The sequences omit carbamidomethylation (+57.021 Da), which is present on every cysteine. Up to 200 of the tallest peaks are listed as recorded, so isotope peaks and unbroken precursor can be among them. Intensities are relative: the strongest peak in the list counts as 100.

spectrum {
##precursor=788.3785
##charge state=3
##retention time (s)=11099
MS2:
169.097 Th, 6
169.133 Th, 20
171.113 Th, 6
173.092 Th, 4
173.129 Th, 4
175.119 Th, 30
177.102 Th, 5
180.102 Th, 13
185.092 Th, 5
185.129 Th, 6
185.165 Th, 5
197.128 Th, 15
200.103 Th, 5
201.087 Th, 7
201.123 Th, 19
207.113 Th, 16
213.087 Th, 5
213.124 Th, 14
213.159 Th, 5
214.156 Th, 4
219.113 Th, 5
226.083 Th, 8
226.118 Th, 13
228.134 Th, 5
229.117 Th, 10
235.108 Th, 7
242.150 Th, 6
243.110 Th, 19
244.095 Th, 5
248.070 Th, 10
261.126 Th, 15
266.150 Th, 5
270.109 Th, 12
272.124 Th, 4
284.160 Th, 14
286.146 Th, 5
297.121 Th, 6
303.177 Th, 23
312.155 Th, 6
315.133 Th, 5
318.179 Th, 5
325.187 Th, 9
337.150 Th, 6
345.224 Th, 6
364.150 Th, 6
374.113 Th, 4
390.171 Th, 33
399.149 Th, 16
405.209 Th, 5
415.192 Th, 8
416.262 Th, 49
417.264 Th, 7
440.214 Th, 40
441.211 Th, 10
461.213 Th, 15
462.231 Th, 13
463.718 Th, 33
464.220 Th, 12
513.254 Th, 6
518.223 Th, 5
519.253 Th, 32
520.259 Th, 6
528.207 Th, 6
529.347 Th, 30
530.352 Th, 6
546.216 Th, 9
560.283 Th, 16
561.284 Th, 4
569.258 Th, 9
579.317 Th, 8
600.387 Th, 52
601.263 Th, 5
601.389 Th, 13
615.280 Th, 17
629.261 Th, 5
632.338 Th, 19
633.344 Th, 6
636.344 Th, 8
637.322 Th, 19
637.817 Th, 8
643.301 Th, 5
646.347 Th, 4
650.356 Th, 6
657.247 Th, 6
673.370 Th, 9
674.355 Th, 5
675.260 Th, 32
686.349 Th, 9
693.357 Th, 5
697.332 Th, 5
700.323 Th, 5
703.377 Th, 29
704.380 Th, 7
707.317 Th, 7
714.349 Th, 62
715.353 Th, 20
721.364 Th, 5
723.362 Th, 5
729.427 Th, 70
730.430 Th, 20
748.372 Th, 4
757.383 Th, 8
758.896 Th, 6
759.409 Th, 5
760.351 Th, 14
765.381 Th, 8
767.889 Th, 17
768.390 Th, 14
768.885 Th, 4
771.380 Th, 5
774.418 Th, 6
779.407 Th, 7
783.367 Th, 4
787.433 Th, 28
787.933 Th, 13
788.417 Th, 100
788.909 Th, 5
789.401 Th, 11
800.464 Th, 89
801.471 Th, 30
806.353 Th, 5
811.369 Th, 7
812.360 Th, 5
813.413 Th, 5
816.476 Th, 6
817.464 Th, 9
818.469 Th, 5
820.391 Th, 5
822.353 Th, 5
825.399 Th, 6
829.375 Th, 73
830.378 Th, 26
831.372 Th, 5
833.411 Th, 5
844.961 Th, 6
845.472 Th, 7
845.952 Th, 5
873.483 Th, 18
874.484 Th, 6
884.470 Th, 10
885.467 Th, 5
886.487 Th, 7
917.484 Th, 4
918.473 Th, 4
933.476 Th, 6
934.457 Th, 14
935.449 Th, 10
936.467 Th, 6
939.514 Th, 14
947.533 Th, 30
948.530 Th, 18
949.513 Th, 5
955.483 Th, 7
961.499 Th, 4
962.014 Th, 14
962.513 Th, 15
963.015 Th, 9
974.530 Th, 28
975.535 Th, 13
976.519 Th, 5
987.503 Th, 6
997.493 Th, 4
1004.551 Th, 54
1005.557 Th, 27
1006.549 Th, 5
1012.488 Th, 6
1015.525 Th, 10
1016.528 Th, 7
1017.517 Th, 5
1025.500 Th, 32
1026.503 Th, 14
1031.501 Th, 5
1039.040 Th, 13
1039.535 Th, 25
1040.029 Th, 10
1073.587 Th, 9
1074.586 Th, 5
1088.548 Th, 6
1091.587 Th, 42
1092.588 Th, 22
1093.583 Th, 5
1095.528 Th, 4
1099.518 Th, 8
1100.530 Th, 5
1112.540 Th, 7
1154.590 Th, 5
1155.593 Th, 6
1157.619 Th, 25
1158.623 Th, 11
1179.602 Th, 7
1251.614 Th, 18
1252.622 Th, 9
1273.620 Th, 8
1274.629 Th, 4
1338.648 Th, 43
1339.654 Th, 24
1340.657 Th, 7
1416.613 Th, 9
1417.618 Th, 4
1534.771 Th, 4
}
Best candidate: LM[+15.9949]EPQVDPVSCSGFAEAIIQR
P(correct): 0.90
Mods: oxidation on M2
Elemental formula: C101H163N27O34S2
Calculated mass: 2362.1297 Da
Share of listed intensity explained: 49%
Bonds covered: 17 of 20
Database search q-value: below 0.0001
What each peak is:
ion	m/z
y1	175.119
y2	303.177
y3	416.262
y4	529.347
y5	600.387
y6	729.427
y7	800.464
y8	947.533
y9	1004.551
y10	1091.587
y11	1251.614
y12	1338.648
y14	1534.771
y14^2+	767.889
y15^2+	825.399
y18^2+	987.503
b2	261.126
b3	390.171
b5	615.280
b6	714.349
b7	829.375
b9	1025.500
b10	1112.540
b13	1416.613
b2-CH4SO	197.128
b6-CH4SO	650.356
b7-CH4SO	765.381
b7-H2O	811.369
b9-CH4SO	961.499
internal AE-CO	173.092
internal DP-CO	185.092
internal AI	185.129
internal AE	201.087
internal DP	213.087
internal IQ-CO	214.156
internal FA	219.113
internal PQ	226.118
internal QV	228.134
internal IQ	242.150
internal SC	248.070
internal PVS-H2O	266.150
internal AEA	272.124
internal PVS	284.160
internal VDP	312.155
internal PQV	325.187
internal PQVD	440.214
y3 M+1	417.264
y4 M+1	530.352
y5 M+1	601.389
b6 M+1	715.353
y6 M+1	730.430
y14^2+ M+1	768.390
y14^2+ M+2	768.885
y7 M+1	801.471
b7 M+1	830.378
y8 M+1	948.530
y9 M+1	1005.557
b9 M+1	1026.503
y10 M+1	1092.588
y10 M+2	1093.583
y11 M+1	1252.622
y12 M+1	1339.654
y12 M+2	1340.657
b13 M+1	1417.618

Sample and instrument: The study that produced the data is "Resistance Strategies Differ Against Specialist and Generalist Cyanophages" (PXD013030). The sample: organism: Synechococcus; treatment: cyanophage infection. The peptides come from proteins digested with trypsin. Mass spectrometer Q Exactive, fragmentation HCD.